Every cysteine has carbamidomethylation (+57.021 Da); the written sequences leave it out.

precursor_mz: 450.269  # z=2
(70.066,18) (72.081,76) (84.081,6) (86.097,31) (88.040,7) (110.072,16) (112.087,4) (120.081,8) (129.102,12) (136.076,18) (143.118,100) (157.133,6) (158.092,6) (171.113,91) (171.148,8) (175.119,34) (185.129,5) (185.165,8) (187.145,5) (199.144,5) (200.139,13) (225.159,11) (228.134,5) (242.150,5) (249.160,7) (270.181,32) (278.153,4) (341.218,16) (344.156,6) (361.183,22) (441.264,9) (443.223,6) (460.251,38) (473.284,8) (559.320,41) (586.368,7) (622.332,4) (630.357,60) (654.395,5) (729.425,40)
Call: AVVAVVGER (almost certain, 99%)
PTMs: none; Monoisotopic mass: 898.5236 Da; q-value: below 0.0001; Protein: R3H domain-containing protein (FRAAL6880, Q0RAN8); Position in protein: 70-78; Species: Frankia alni; Observed mass: 898.523 Da
Fragment matches:
- 72.08: V immonium
- 112.09: R-NH3 immonium
- 143.12: a2+
- 158.09: y1-NH3+
- 171.11: b2+
- 171.15: int VV-CO
- 175.12: y1+
- 199.14: int VV
- 270.18: b3+
- 341.22: b4+
- 344.16: y3-NH3+
- 361.18: y3+
- 441.26: prec-H2O++
- 443.22: y4-NH3+
- 460.25: y4+
- 559.32: y5+
- 630.36: y6+
- 729.43: y7+

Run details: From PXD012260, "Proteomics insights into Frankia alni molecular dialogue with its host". Organism(s): Frankia alni ACN14a. Conditions of this sample: strain: ACN14a. Digestion: trypsin. Measured on Q Exactive.